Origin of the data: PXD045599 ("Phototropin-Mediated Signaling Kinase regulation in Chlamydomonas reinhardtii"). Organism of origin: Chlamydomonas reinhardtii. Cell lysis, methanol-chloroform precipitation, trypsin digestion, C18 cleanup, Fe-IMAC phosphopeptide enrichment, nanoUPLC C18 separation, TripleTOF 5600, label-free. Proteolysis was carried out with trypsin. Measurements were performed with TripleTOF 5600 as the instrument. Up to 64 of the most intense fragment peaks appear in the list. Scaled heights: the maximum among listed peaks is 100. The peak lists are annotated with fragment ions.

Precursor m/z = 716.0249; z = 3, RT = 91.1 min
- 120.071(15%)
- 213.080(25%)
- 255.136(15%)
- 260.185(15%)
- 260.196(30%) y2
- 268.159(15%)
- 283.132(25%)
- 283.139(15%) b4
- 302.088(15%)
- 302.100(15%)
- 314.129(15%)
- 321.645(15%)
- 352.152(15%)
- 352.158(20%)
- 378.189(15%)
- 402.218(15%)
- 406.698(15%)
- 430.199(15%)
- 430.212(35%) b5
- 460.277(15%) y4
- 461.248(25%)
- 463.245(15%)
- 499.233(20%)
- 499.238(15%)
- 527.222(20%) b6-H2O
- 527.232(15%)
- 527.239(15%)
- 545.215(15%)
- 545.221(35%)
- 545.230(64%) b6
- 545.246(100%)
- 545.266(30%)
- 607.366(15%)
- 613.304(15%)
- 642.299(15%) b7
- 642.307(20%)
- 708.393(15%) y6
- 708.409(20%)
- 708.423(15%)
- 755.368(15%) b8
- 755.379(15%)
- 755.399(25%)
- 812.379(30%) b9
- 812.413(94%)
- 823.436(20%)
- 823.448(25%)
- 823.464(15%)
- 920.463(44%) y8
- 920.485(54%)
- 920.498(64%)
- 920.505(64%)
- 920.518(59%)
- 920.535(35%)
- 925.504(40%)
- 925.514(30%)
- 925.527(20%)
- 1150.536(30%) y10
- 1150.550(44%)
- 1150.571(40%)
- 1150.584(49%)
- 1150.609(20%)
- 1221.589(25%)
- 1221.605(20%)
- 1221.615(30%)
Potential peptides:
- PGGAFDPLGLADDPDTFAELK (very strong)
Theoretical neutral mass: 2145.0266 Da
Share of listed intensity explained: 19%
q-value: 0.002
Observed mass: 2145.053 Da
Termini: one end was not made by the enzyme
Order taken from the database: P1-A4, L10-A11, P14-D15, T16-F17, A18-E19, L20-K21